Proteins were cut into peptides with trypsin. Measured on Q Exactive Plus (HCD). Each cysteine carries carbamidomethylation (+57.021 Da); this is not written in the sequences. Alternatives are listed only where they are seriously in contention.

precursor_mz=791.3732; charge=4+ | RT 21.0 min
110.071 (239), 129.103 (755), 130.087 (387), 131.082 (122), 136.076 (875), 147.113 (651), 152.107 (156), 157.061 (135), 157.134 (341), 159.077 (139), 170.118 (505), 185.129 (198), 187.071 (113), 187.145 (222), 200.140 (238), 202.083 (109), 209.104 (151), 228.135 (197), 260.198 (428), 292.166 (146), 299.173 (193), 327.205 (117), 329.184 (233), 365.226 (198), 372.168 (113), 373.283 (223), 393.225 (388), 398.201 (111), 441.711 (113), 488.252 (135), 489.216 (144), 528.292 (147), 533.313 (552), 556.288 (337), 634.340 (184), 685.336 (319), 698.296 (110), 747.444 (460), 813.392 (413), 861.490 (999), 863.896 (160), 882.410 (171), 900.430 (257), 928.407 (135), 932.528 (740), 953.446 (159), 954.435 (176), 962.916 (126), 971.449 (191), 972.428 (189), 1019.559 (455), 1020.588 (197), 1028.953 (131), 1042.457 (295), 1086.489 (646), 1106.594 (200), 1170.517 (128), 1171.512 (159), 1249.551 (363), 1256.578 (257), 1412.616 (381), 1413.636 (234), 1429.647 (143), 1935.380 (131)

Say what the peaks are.
imm(H) (110.071), y1-18 (129.103), y1-17 (130.087), internal-SA-28 (131.082), imm(Y) (136.076), y1 (147.113), a2 (157.134), internal-SA (159.077), b2 (185.129), internal-AD (187.071), y3^2+ (187.145), internal-SN (202.083), internal-AH (209.104), y2 (260.198), internal-YK (292.166), internal-NK(+86.04) (329.184), internal-AHY (372.168), y3 (373.283), b4 (393.225), b8-18^2+ (441.711), internal-K(+86.04)CL (488.252), internal-NK(+86.04)C (489.216), a5 (528.292), y4 (533.313), b5 (556.288), b6 (685.336), b12-17^2+ (698.296), y5 (747.444), b7 (813.392), y6 (861.490), b15^2+ (863.896), b8-18 (882.410), b8 (900.430), b16^2+ (928.407), y7 (932.528), b9-18 (953.446), b9-17 (954.435), b17-18^2+ (962.916), y8 (1019.559), b18^2+ (1028.953), b10 (1086.489), y9 (1106.594), b11 (1249.551), b12 (1412.616)

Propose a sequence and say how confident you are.
AIAHYEQSADYYKGEESNSSANK(+86.04)CLLK
Match confidence: 90%

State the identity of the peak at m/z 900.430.
m/z 900.430 is labelled b8, which refers to the first 8 residues (AIAHYEQS), charge 1+.